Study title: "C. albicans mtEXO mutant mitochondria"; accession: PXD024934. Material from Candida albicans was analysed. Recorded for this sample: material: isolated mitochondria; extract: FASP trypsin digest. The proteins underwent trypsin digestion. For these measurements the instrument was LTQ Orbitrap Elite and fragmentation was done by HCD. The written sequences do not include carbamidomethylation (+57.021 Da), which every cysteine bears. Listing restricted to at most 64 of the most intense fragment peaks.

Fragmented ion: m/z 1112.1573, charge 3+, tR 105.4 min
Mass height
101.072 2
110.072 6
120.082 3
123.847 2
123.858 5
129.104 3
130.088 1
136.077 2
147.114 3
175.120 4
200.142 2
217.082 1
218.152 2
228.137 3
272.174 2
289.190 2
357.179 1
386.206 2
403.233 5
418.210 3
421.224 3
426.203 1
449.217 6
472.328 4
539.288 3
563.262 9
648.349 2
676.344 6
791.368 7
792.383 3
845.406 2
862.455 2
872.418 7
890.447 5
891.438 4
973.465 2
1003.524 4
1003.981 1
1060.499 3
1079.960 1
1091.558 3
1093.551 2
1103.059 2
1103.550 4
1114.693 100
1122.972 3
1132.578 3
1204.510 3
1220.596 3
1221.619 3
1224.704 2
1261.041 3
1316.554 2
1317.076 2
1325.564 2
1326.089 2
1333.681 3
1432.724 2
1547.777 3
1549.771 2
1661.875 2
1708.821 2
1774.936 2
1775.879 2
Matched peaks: 101.072 Imm-Q, 110.072 Imm-H, 136.077 Imm-Y, 175.120 y(1), 217.082 b(2), 418.210 y(3), 426.203 b(4)-H2O, 539.288 b(5)-H2O, 872.418 y(7), 973.465 y(8), 1060.499 y(9), 1122.972 y(19)^2+, 1204.510 y(20)^2+, 1261.041 y(21)^2+, 1316.554 y(22)-NH3^2+
Assignment: ESLNLEQLYSDEQENEESHSTPEIDQDR
Assignment confidence: 0.90
Not ruled out: none
PTMs: none
Chemical formula: C136H208N38O60
Error: +3.2 ppm
Cleavages seen: 9 of 27
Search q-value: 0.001
Measured neutral mass: 3333.450 Da
Order not fixed by the main ion series: E1-S2, L3-Q7, S10-H19, P22-D25, Q26-D27